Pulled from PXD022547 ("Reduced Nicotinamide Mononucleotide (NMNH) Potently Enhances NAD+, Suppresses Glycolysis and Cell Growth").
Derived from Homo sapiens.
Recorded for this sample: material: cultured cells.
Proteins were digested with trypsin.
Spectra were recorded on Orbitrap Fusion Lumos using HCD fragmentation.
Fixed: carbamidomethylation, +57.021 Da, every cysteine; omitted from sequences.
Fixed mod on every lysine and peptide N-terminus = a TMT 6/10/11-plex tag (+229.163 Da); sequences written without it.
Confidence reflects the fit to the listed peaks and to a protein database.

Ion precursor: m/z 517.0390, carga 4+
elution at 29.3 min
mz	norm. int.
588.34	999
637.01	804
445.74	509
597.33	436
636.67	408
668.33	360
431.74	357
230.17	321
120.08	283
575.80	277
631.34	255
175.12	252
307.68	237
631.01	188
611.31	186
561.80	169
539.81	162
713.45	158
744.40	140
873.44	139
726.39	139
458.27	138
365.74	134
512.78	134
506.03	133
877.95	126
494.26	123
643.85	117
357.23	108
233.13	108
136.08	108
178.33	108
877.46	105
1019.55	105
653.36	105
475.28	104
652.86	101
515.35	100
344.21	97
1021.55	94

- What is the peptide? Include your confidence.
  GGNRFEPYANPTKR
Probability correct: 0.99
Next best: none found

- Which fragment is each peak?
  y1 at 175.12; y4(2+) at 365.74; y7(2+) at 539.81; y8(2+) at 588.34; y9(2+) at 652.86; y10(2+) at 726.39; b2 at 344.21; b4(2+) at 307.68; b6(2+) at 445.74; b7(2+) at 494.26; b8(2+) at 575.80; b9(2+) at 611.31; b10(2+) at 668.33; b13(3+) at 631.01; y2-NH3 at 515.35; y4-NH3 at 713.45; y4-NH3(2+) at 357.23; y9-H2O(2+) at 643.85; b4-NH3 at 597.33; b5-NH3 at 744.40; b6-NH3 at 873.44; precursor-NH3(4+) at 512.78; imm F at 120.08; imm Y at 136.08; intact tag at 230.17; b13(3+) iso1 at 631.34; y9(2+) iso1 at 653.36

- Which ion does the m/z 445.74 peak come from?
  Assignment for m/z 445.74: b6(2+), i.e. the first 6 residues (GGNRFE), charge 2+.

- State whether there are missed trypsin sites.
  Yes, 2; the enzyme did not cut after R4 and K13.